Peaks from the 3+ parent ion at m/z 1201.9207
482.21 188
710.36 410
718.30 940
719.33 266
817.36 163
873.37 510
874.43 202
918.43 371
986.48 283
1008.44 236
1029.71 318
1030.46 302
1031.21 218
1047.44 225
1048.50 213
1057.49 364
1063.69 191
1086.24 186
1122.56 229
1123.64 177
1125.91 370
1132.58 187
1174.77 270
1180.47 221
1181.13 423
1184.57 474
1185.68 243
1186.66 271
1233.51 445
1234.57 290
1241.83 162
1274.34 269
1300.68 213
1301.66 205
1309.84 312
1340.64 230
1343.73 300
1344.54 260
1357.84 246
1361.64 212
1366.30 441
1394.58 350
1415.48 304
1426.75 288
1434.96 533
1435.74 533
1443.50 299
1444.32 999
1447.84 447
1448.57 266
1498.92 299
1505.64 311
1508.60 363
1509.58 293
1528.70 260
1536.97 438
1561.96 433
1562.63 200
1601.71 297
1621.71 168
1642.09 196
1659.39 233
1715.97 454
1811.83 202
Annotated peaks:
y6	718.30
y6 13C	719.33
y7	817.36
y8	918.43
b8	1008.44
y9	1047.44
b9	1122.56
b9 13C	1123.64
y20²⁺	1132.58
y11	1233.51
y11 13C	1234.57
y22²⁺	1241.83
b11	1340.64
b23²⁺	1343.73
y12	1361.64
b24²⁺	1394.58
a12	1426.75
b25²⁺	1443.50
y13	1508.60
y13 13C	1509.58
b27²⁺	1536.97
b28²⁺	1601.71
y14	1621.71
Best hit: MFFLID(me)KVNAFNQDITALM(ox)QGEETVGEEDIR - very low or MFFLIDK(me)VNAFNQDITALM(ox)QGEETVGEEDIR - very low
Precursor neutral mass: 3602.740 Da

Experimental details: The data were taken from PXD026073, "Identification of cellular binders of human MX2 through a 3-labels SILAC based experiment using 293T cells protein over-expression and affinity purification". This one is from Homo sapiens. Proteins were proteolysed with trypsin. Instrument used: LTQ Orbitrap Velos. Low-resolution MS/MS; allow 0.5 m/z on fragment masses.